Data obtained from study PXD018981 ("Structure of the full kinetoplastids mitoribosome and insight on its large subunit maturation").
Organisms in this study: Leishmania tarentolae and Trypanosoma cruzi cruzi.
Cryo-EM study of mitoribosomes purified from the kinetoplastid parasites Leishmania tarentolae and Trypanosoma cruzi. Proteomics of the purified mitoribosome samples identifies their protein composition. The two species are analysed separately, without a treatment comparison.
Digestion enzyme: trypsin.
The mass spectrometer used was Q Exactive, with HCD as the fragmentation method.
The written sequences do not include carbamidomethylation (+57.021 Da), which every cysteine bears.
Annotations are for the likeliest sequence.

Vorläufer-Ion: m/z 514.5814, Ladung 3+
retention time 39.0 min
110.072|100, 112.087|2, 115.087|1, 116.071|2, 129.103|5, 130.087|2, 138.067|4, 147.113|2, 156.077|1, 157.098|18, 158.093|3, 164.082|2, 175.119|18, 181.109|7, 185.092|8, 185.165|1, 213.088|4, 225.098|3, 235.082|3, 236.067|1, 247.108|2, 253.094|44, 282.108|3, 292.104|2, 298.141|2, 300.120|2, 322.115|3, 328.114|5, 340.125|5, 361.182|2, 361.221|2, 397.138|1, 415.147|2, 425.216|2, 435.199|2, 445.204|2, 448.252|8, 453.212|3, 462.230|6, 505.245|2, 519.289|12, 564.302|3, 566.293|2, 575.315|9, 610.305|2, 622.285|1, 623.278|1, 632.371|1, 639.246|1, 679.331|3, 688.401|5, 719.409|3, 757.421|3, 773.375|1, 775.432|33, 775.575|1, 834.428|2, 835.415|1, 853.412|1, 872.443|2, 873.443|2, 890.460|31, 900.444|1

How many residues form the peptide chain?
14 residues.

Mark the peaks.
175.12 (y1 +R), 361.22 (y3 +SV), 448.25 (y4 +S), 519.29 (y5 +A), 632.37 (y6 +L), 719.41 (y7 +S), 834.43 (y8 +D), 564.30 (y10^2+ +HR), 679.33 (y12^2+ +DD), 185.09 (b2 +SP), 300.12 (b3 +D), 415.15 (b4 +D), 158.09 (y1-NH3), 282.11 (b3-H2O), 397.14 (b4-H2O), 157.10 (a2), 213.09 (internal-PD), 328.11 (internal-PDD), 110.07 (H immonium), 112.09 (R-NH3 immonium)

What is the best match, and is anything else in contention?
#1 SPDDHRDSLASSVR - 99%
Looks chimeric with: HDSILTGER/2 at m/z 514.26, with 253.09 (b2), 340.13 (b3), 361.18 (y3), 453.21 (b4), 462.23 (y4), 566.29 (b5), 575.32 (y5), 688.40 (y6), 775.43 (y7), 853.41 (b8), 890.46 (y8)